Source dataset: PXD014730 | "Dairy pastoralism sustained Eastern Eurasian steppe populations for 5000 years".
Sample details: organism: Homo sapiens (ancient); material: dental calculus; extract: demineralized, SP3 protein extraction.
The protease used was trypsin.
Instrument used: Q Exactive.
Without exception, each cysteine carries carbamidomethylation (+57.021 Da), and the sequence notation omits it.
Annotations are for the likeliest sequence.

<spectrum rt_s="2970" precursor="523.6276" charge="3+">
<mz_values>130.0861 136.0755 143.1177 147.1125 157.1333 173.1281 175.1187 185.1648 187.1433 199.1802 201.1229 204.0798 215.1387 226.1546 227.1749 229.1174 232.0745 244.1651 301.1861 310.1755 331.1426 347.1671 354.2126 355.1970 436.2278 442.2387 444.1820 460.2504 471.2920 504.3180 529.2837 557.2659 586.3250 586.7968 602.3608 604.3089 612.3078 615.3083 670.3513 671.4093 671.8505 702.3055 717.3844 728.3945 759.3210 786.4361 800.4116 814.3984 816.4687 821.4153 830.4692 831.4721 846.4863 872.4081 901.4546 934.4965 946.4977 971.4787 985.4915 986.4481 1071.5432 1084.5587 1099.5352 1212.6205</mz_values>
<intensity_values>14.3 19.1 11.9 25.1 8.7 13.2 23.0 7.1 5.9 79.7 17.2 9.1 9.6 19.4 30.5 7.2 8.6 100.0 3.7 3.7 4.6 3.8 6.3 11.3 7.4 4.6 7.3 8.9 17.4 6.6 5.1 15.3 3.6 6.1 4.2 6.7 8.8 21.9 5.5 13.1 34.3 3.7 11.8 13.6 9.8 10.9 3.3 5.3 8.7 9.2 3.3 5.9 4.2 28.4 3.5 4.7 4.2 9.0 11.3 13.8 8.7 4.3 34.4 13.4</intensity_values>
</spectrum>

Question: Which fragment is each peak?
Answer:
244.1651: y_2
199.1802: a_2
671.8505: y_12^2
227.1749: b_2
147.1125: y_1
615.3083: y_11^2
226.1546: y_2-H2O
471.2920: y_4
201.1229: internal VT
130.0861: y_1-NH3
728.3945: y_13^2
173.1281: internal VT-CO
355.1970: y_3-NH3
786.4361: y_7
444.1820: internal GDRD
354.2126: y_3-H2O
586.7968: y_10^2
529.2837: y_9^2
442.2387: internal IGDR
901.4546: y_8

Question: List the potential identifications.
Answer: ILIGDRDVTDVQPK, 0.99

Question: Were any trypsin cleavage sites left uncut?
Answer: The peptide has 1, after R6.

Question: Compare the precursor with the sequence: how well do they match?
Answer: Computed m/z 523.6263, giving +2.5 ppm error.

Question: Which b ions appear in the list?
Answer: b2.